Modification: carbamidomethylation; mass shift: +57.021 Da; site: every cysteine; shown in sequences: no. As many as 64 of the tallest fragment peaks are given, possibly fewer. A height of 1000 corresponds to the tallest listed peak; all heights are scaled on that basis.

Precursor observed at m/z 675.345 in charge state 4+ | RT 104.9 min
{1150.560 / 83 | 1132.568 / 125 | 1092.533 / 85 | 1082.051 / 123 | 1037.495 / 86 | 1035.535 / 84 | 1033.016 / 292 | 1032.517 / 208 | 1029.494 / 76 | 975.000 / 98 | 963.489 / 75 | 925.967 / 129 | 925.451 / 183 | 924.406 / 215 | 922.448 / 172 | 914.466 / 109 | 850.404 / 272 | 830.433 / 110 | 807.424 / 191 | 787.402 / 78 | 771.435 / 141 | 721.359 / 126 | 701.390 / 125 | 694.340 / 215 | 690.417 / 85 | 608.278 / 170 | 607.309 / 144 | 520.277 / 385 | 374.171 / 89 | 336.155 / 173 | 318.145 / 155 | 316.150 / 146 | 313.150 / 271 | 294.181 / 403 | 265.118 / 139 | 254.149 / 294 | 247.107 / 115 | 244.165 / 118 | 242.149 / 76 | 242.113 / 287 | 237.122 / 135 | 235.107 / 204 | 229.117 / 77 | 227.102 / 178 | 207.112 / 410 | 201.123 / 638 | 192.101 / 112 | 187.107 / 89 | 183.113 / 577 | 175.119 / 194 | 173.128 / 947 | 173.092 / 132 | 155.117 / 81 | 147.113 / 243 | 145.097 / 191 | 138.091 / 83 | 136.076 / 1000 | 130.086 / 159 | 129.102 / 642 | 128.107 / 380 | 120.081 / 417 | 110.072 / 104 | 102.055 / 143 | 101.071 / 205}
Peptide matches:
  VTAYTVDVTGREGAKDIDISSPEFK | 0.99
Mods: none
Molecular formula: C118H188N30O42
Monoisotopic mass: 2697.3497 Da
Explained intensity: 71%
Backbone bonds with an ion: 14 of 24
Protein match: Neuroblast differentiation-associated protein AHNAK (AHNAK, Q09666)
Organism: Homo sapiens
Measured neutral mass: 2697.351 Da
Order taken from the database: V1-T2, A3-Y4, V8-K15, P22-E23
Labelled peaks:
102.055  imm(E)
120.081  imm(F)
129.102  y1-H2O
130.086  y1-NH3
136.076  imm(Y)
145.097  internal TA-CO
147.113  y1
173.092  internal TA
173.128  a2
183.113  b2-H2O
201.123  b2
207.112  internal AY-CO
227.102  internal PE
229.117  internal DI
235.107  internal AY
237.122  internal YT-CO
244.165  a3
247.107  internal YT-H2O
254.149  b3-H2O
265.118  internal YT
294.181  y2
316.150  internal TVD
318.145  internal TAY-H2O
336.155  internal TAY
374.171  internal PEF
520.277  y4
607.309  y5
694.340  y6
807.424  y7
922.448  y8
975.000  y18 2+
1032.517  y19 2+
1033.016  y19 2+ iso1
1035.535  y9
1082.051  y20 2+
1132.568  y21 2+
1150.560  y10

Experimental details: Source species: Homo sapiens. Experimental condition: material: peripheral blood mononuclear cells; treatment: inflammatory stimulation; extract: nuclear proteins; method: Q Exactive LC-MS/MS. Digestion protease: trypsin. The spectra were recorded with HCD fragmentation.